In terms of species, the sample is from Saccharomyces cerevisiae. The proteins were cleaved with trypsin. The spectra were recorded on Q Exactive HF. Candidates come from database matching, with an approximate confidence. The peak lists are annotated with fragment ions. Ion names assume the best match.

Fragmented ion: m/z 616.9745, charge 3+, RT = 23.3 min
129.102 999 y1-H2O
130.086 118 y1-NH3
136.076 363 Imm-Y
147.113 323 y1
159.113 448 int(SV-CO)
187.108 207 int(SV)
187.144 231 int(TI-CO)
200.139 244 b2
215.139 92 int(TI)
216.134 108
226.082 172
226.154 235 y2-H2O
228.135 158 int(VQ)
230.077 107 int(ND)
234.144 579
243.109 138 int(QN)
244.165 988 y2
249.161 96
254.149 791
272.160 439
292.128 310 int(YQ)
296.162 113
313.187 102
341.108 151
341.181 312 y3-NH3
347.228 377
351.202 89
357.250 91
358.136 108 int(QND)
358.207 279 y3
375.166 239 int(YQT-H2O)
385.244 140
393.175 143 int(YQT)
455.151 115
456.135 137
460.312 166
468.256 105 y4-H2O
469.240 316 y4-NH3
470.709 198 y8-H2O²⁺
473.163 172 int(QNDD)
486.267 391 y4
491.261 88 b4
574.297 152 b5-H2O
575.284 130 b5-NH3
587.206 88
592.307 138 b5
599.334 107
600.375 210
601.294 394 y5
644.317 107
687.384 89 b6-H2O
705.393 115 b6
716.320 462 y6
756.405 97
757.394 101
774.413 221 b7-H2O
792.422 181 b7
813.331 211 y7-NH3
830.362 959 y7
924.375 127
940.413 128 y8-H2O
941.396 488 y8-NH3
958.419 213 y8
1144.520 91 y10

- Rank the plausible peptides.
  AKYQTISVQNDDQNPK
Confidence: 0.99